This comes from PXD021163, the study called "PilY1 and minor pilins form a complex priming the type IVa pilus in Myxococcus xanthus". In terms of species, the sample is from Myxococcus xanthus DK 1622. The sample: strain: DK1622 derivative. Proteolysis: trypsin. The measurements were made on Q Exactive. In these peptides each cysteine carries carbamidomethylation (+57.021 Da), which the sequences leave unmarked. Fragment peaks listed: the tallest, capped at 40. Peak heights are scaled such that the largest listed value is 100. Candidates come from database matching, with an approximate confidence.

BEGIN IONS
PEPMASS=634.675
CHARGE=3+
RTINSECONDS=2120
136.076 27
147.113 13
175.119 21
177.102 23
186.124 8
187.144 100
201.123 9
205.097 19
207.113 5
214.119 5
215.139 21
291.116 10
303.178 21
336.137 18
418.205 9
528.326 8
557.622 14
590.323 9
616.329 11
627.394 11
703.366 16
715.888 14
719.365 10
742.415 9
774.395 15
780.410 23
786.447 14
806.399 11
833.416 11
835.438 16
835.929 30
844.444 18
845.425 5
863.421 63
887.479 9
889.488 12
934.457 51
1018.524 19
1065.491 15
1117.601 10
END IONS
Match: TLQEGQKVEFDVARGPK
Conf.: secure
Molecular formula: C83H136N24O27
Theoretical neutral mass: 1901.0007 Da
Matched intensity: 42%
Bond coverage: 10 of 16
Organism: Myxococcus xanthus
Explained peaks: y1 at 147.113, y5 at 528.326, y6 at 627.394, y7 at 742.415, y8 at 889.488, y9 at 1018.524, y10 at 1117.601, y13 2+ at 715.888, y14 2+ at 780.410, y15 2+ at 844.444, b2 at 215.139, y15-H2O 2+ at 835.438, y15-NH3 2+ at 835.929, a2 at 187.144